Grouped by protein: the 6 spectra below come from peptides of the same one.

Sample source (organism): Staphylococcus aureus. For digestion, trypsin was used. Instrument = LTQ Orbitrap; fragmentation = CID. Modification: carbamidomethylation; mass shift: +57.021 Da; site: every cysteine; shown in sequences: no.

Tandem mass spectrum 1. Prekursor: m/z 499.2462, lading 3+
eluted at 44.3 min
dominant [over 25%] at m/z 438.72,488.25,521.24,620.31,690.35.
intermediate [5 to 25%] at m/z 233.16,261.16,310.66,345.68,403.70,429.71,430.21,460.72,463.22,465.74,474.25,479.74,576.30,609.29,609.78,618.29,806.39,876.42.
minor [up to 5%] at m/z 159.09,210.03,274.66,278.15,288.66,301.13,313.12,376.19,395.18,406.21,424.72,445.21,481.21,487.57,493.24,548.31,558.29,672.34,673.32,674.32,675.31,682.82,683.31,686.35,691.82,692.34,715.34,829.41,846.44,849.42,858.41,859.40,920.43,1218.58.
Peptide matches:
  IFDSLNWVDQMK: near certain, 99%
Marked peaks: 159.09 is imm(W), 233.16 is a2, 261.16 is b2, 278.15 is y2, 301.13 is NW internal, 310.66 is y5^2, 376.19 is b3, 395.18 is y6-NH3^2, 403.70 is y6^2, 406.21 is y3, 445.21 is b4-H2O, 460.72 is y7^2, 463.22 is b4, 493.24 is p-H2O^3, 521.24 is y4, 548.31 is a5, 558.29 is b5-H2O, 576.30 is b5, 609.29 is y10-H2O^2, 609.78 is y10-NH3^2, 618.29 is y10^2, 620.31 is y5, 672.34 is b6-H2O, 673.32 is b6-NH3, 682.82 is y11-H2O^2, 683.31 is y11-NH3^2, 690.35 is b6, 691.82 is y11^2, 806.39 is y6, 858.41 is b7-H2O, 859.40 is b7-NH3, 876.42 is b7, 920.43 is y7, 1218.58 is b10

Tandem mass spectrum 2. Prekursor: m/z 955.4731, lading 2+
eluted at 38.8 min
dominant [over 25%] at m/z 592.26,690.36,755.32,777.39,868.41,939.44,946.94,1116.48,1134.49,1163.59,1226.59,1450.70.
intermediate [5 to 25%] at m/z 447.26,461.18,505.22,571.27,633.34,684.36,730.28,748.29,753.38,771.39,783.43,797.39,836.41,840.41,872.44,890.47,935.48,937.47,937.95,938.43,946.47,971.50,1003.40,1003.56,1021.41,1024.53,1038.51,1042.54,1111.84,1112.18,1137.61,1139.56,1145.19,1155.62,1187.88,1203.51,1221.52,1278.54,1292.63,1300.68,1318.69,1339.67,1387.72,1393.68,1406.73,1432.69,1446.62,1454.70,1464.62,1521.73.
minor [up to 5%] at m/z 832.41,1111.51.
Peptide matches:
  AAAELDISTVAIYSNEDK: near certain, 99%
Marked peaks: 505.22 is y4, 571.27 is b6, 592.26 is y5, 684.36 is b7, 753.38 is b8-H2O, 755.32 is y6, 771.39 is b8, 840.41 is y15-NH3^2, 868.41 is y7, 872.44 is b9, 939.44 is y8, 946.47 is p-H2O^2, 971.50 is b10, 1024.53 is b11-H2O, 1038.51 is y9, 1042.54 is b11, 1137.61 is b12-H2O, 1139.56 is y10, 1155.62 is b12, 1226.59 is y11, 1300.68 is b13-H2O, 1318.69 is b13, 1339.67 is y12, 1387.72 is b14-H2O, 1454.70 is y13

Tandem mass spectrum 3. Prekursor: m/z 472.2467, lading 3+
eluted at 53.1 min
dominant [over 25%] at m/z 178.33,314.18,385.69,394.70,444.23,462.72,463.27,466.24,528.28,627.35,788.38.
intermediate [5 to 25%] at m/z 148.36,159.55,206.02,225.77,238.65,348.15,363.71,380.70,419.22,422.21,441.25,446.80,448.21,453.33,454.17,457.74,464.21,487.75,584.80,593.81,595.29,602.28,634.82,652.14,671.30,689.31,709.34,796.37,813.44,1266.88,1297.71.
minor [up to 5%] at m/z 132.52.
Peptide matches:
  LDFPESVVSFFK: near certain, 99%
Marked peaks: 314.18 is y5^2, 363.71 is y6^2, 441.25 is y3, 466.24 is p-H2O^3, 528.28 is y4, 584.80 is y10-H2O^2, 593.81 is y10^2, 602.28 is b5, 627.35 is y5, 671.30 is b6-H2O, 689.31 is b6, 788.38 is b7, 813.44 is y7

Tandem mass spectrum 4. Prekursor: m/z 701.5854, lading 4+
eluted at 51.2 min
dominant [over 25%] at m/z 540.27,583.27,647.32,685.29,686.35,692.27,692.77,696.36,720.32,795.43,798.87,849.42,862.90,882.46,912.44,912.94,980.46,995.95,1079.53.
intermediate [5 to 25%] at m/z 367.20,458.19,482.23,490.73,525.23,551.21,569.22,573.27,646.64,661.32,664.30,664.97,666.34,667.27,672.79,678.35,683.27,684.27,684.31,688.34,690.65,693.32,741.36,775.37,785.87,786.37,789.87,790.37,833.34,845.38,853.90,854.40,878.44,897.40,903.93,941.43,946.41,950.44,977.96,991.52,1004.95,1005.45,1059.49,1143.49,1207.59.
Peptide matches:
  VVGDMALYMVQNDLDEQSVITDGYK: near certain, 99%
Marked peaks: 367.20 is y3, 458.19 is NDLD internal, 482.23 is y4, 573.27 is b6, 583.27 is y5, 678.35 is y6-H2O, 686.35 is b7, 696.36 is y6, 789.87 is y14-H2O^2, 790.37 is y14-NH3^2, 795.43 is y7, 798.87 is y14^2, 849.42 is b8, 853.90 is y15-H2O^2, 854.40 is y15-NH3^2, 862.90 is y15^2, 882.46 is y8, 903.93 is y16-NH3^2, 912.44 is y16^2, 912.94 is y16^2 isotope, 977.96 is y17^2, 980.46 is b9, 1059.49 is y18^2, 1079.53 is b10, 1207.59 is b11

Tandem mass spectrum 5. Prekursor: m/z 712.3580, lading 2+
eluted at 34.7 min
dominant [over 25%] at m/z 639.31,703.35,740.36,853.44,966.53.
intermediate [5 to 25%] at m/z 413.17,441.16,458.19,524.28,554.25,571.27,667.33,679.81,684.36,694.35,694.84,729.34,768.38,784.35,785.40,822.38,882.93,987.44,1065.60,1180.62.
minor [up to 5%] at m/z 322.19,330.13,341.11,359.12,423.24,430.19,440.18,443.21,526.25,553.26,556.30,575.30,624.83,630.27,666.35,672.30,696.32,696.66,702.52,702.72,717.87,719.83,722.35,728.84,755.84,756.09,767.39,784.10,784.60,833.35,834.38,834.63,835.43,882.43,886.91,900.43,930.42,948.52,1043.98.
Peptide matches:
  QDDVLLTDTTFR: near certain, 99%
Marked peaks: 322.19 is y2, 330.13 is DDV internal, 341.11 is b3-H2O, 359.12 is b3, 423.24 is y3, 430.19 is a4, 440.18 is b4-H2O, 441.16 is b4-NH3, 443.21 is DDVL internal, 458.19 is b4, 524.28 is y4, 553.26 is b5-H2O, 554.25 is b5-NH3, 571.27 is b5, 639.31 is y5, 666.35 is b6-H2O, 667.33 is b6-NH3, 684.36 is b6, 703.35 is p-H2O^2, 722.35 is y6-H2O, 740.36 is y6, 767.39 is b7-H2O, 768.38 is b7-NH3, 835.43 is y7-H2O, 853.44 is y7, 882.43 is b8-H2O, 900.43 is b8, 948.52 is y8-H2O, 966.53 is y8, 1065.60 is y9, 1180.62 is y10

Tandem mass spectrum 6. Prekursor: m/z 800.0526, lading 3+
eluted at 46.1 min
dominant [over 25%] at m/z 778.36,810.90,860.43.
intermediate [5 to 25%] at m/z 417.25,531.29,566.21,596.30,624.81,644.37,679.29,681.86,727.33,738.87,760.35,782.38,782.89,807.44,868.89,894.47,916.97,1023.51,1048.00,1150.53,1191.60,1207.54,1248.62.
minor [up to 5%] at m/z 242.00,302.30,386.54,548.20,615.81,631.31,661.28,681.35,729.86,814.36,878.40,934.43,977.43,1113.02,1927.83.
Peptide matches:
  ADESYLVGSDLGPAESYLNIER: near certain, 99%
Marked peaks: 417.25 is y3, 531.29 is y4, 548.20 is b5-H2O, 566.21 is b5, 596.30 is y10^2, 615.81 is y11-H2O^2, 624.81 is y11^2, 644.37 is y5, 661.28 is b6-H2O, 679.29 is b6, 681.35 is y12^2, 681.86 is y12^2 isotope, 729.86 is y13-H2O^2, 738.87 is y13^2, 760.35 is b7-H2O, 778.36 is b7, 782.38 is y14^2, 782.89 is y14^2 isotope, 807.44 is y6, 810.90 is y15^2, 860.43 is y16^2, 894.47 is y7, 916.97 is y17^2, 1023.51 is y8, 1150.53 is b11, 1191.60 is y10, 1207.54 is b12, 1248.62 is y11

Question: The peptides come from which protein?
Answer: Pyruvate carboxylase (pycA, A0A0H3JRU9).

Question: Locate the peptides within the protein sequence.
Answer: AAAELDISTVAIYSNEDK (22-39), ADESYLVGSDLGPAESYLNIER (47-68), QDDVLLTDTTFR (530-541), IFDSLNWVDQMK (646-657), VVGDMALYMVQNDLDEQSVITDGYK (881-905), LDFPESVVSFFK (906-917).

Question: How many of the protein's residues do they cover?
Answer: A total of 101 of 1150 residues (9%).